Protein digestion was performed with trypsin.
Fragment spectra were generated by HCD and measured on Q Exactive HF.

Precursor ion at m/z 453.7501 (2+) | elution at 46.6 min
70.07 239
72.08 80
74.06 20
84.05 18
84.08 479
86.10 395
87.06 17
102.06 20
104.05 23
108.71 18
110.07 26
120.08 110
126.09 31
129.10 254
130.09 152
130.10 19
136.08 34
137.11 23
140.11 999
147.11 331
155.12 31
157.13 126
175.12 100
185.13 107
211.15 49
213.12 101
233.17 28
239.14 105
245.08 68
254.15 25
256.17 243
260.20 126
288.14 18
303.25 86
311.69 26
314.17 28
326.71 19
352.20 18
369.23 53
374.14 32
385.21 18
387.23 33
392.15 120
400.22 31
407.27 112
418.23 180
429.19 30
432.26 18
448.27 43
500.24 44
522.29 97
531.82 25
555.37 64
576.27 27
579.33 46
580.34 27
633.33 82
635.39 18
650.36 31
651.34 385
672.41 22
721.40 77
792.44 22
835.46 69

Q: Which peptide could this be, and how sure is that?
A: AK[Propionyl]EDFLK [0.90]

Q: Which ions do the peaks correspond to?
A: y1 = 147.11; y2 = 260.20; y3 = 407.27; y4 = 522.29; y5 = 651.34; y6 = 835.46; y6²⁺ = 418.23; b2 = 256.17; b3 = 385.21; b4 = 500.24; y1-H2O = 129.10; y1-NH3 = 130.09; y5-H2O = 633.33; b2-NH3 = 239.14; EDF-H2O internal = 374.14; EDF internal = 392.15; K[Propionyl]EDF internal = 576.27; Imm-E-H2O = 84.05; Imm-K-NH3 = 84.08; Imm-L/I = 86.10; Imm-E = 102.06; Imm-F = 120.08

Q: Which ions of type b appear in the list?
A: b2, b3 and b4.

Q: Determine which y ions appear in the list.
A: y1, y2, y3, y4, y5 and y6.

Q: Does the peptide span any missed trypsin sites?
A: There are none.

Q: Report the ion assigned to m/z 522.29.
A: The ion y4 gives the peak at m/z 522.29; it corresponds to the last 4 residues (DFLK), charge 1+.